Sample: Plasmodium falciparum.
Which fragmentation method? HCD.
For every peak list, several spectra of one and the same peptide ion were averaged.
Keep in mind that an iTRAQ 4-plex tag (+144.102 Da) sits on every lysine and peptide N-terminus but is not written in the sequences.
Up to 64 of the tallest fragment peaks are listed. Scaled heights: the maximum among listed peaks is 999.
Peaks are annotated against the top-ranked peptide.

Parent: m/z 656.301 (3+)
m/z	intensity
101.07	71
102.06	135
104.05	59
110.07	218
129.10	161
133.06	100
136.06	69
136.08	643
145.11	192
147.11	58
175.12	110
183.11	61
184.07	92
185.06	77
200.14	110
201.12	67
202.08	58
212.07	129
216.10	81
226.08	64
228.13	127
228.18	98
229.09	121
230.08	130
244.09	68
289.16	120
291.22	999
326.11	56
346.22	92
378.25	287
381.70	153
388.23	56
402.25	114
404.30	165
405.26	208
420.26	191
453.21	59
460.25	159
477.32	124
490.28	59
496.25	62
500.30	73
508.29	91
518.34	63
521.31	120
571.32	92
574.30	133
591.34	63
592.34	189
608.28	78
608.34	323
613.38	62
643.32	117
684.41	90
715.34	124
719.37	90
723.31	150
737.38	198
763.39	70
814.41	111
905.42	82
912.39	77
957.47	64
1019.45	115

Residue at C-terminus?
K, that is, lysine.

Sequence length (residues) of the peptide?
The peptide has 14 residues.

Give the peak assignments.
y_1 +K (291.22), y_2 +E (420.26), y_3 +T (521.31), y_4 +S (608.34), y_5 +E (737.38), b_3 +DSI (460.25), b_4 +N (574.30), y_2-H2O (402.25), y_5-H2O (719.37), b_5-H3PO4 (643.32), b_7-H3PO4 (905.42), b_8-H3PO4 (1019.45), imm. E (102.06), tag ion (145.11)

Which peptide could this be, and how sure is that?
DSINS[Phospho]FDNLESTEK (0.99)

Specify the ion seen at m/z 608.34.
The ion at m/z 608.34 is y_4, corresponding to the last 4 residues (STEK), charge 1+.

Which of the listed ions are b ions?
b3 and b4.